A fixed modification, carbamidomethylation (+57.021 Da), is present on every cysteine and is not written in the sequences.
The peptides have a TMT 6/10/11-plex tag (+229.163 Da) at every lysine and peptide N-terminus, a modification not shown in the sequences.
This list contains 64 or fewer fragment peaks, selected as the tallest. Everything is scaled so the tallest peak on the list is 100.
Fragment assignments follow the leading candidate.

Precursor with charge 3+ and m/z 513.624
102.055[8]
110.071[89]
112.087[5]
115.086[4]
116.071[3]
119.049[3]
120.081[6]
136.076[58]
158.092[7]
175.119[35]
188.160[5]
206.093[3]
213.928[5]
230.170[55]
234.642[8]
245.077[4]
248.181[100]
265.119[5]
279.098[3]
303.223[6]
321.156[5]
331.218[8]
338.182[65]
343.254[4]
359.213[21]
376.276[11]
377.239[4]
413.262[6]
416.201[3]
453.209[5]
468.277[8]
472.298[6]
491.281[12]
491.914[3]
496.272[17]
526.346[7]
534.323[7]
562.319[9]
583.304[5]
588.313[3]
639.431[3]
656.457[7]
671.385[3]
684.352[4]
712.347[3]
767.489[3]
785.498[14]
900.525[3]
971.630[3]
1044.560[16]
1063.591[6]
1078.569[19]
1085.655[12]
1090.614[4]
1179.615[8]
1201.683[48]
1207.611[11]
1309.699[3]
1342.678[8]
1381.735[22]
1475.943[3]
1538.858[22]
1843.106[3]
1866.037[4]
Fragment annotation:
175.119,y1
338.182,y2
453.209,y3
343.254,b1
472.298,b2
971.630,b5
1201.683,b7
158.092,y1-NH3
321.156,y2-NH3
1538.858,precursor
102.055,imm. E
112.087,imm. R-NH3
136.076,imm. Y
230.170,whole tag
Shortlist:
  LEAAKDDYR (99%)
Elemental formula: C62[13C]8H113N15[15N]2O21 | Intensity explained: 38% | Observed mass: 1537.850 Da

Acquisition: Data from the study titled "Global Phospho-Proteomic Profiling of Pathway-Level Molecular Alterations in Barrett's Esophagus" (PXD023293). The material is from Homo sapiens. The enzyme used for digestion was trypsin. MS used: Q Exactive HF-X. Fragment m/z values are singly charged equivalents where a charge could be assigned, and as recorded otherwise.